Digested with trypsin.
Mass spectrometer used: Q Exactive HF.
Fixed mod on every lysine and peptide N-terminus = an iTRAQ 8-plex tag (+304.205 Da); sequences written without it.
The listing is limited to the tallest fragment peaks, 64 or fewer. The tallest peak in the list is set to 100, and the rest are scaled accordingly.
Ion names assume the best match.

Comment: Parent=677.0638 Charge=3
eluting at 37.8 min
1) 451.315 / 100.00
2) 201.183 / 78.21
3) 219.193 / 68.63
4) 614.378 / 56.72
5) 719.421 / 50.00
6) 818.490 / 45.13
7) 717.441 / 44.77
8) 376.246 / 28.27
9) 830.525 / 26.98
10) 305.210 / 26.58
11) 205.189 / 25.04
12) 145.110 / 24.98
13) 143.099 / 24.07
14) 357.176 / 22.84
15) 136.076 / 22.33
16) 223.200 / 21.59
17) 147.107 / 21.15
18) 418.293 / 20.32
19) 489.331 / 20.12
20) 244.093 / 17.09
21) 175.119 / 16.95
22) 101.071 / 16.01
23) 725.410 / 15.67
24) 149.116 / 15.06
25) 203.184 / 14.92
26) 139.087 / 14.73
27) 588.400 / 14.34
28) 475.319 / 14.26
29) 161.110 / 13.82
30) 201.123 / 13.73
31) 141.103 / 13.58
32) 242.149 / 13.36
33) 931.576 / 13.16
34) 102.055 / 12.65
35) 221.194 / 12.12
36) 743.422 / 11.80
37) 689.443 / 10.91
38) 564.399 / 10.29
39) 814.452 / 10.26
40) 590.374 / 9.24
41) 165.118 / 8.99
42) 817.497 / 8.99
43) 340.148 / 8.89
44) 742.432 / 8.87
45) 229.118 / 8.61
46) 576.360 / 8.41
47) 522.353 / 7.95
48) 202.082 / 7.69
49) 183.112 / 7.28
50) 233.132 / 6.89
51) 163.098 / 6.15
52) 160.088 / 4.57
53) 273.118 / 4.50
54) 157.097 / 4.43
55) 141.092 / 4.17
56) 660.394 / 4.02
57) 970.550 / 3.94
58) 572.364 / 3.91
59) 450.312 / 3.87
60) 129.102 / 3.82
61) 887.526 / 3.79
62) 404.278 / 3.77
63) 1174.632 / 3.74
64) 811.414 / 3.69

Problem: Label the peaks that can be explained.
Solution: 451.315 y1, 614.378 y2, 719.421 b4, 818.490 b5, 376.246 b1, 305.210 cleaved tag, 357.176 internal LQD, 136.076 imm Y, 489.331 b2, 101.071 imm Q, 725.410 y3-NH3, 931.576 b6, 102.055 imm E, 590.374 b3, 742.432 y3, 970.550 y5, 572.364 b3-H2O, 1174.632 b8

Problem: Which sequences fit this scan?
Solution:
1. AITEVLQDLQYK - near certain, 99%

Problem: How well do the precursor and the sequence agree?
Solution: Since the calculated m/z is 677.0645, the error works out to -1.0 ppm.

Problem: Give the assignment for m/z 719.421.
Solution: The peak at m/z 719.421 is assigned to b4, which represents the first 4 residues (AITE), charge 1+.